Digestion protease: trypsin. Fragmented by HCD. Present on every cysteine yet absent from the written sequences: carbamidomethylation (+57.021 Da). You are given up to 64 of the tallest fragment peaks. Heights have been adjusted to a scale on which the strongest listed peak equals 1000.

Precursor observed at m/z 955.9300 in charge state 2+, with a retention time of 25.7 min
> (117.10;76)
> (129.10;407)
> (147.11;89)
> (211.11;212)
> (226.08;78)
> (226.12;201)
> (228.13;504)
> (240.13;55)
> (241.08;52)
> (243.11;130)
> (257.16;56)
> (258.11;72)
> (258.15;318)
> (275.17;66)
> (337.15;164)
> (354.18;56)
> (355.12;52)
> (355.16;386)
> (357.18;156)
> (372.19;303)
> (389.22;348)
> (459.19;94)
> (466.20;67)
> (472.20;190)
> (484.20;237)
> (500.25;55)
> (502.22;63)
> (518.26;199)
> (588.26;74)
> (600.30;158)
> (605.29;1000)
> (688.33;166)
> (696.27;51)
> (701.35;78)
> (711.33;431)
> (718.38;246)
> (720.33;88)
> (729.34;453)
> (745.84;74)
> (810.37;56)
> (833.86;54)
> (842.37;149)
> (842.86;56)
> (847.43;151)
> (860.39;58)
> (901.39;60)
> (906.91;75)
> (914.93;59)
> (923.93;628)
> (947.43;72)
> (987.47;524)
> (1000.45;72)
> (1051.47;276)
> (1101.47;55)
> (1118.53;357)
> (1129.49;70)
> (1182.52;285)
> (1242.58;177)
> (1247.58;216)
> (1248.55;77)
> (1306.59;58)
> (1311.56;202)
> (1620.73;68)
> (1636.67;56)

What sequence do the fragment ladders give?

The precursor ion at m/z 955.9300 carries charge 2+, so its neutral mass is 1909.845 Da.

The y series is read from the C-terminus and starts from water plus a proton (19.018):
y1 147.11: +128.09 = K
y2 275.17: +128.06 = Q
y3 389.22: +114.05 = N
y4 518.26: +129.04 = E
y5 605.29: +87.03 = S
y6 718.38: +113.09 = L/I
y7 847.43: +129.05 = E
y9 1051.47: +204.04 = a gap that may be G + M(+15.99) (this step gives no order)
y10 1182.52: +131.05 = M
y11 1311.56: +129.04 = E
What remains between the final y ion and the whole peptide (MH+)? 599.29 = unidentified residues

b ions: N-terminus first, starting mass one proton (1.007):
b2 228.13: +227.12 = a gap that may be A + R, or L/I + N, or Q + V (this step gives no order)
b3 357.18: +129.05 = E
b4 472.20: +115.02 = D
b5 600.30: +128.10 = K
b6 729.34: +129.04 = E
b7 860.39: +131.05 = M
b? 1306.59: +446.20 = unidentified residues

So far the sequence reads (227.12 Da)EDKEM(204.04 Da)ELSENQK, with masses in place of the unread parts. Mass does not tell L from I, so L stands for either.

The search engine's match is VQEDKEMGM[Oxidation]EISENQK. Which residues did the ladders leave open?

VQ weighs 227.127, for the gap of 227.12.
GM[Oxidation] weighs 204.057, for the gap of 204.04.
The peptide's calculated mass is 1909.840 Da.

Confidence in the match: high, 99%
Fragment matches: [(129.10, "y1-H2O+"), (147.11, "y1+"), (211.11, "b2-NH3+"), (228.13, "b2+"), (243.11, "internal NQ"), (257.16, "y2-H2O+"), (258.11, "internal QE"), (258.15, "y2-NH3+"), (275.17, "y2+"), (357.18, "b3+"), (372.19, "y3-NH3+"), (389.22, "y3+"), (459.19, "internal SENQ"), (472.20, "b4+"), (500.25, "y4-H2O+"), (518.26, "y4+"), (588.26, "y5-NH3+"), (600.30, "b5+"), (605.29, "y5+"), (688.33, "y12-CH4SO++"), (701.35, "y6-NH3+"), (711.33, "b6-H2O+"), (718.38, "y6+"), (720.33, "y12++"), (729.34, "b6+"), (810.37, "y14-CH4SO++"), (833.86, "y14-NH3++"), (842.37, "y14++"), (847.43, "y7+"), (860.39, "b7+"), (923.93, "prec-CH4SO++"), (947.43, "prec-NH3++"), (987.47, "y9-CH4SO+"), (1000.45, "b9-CH4SO+"), (1051.47, "y9+"), (1118.53, "y10-CH4SO+"), (1129.49, "b10-CH4SO+"), (1182.52, "y10+"), (1306.59, "b11+"), (1311.56, "y11+"), (1636.67, "b14+")]